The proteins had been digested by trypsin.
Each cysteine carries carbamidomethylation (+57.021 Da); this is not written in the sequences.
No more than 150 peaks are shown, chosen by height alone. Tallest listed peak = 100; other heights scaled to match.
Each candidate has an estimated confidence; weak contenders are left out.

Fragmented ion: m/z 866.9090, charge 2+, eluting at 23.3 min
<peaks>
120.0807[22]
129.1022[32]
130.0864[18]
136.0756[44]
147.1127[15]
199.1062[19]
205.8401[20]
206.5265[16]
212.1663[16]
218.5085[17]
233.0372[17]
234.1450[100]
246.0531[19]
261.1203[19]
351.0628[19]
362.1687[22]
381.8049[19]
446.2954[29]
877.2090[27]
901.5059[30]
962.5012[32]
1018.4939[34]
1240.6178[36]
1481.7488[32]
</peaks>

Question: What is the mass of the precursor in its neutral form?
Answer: Applying (m/z − 1.00728) × 2 yields 1731.803 Da.

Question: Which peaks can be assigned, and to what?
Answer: 147.1127 = y1, 234.1450 = y2, 446.2954 = y4, 962.5012 = y9, 1240.6178 = y11, 261.1203 = b2, 362.1687 = b3, 129.1022 = y1-H2O, 130.0864 = y1-NH3, 199.1062 = internal PT, 120.0807 = F immonium, 136.0756 = Y immonium

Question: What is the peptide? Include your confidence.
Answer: YPTMFMCADAVVISK
Confidence in the match: 0.99
Other possibilities: none close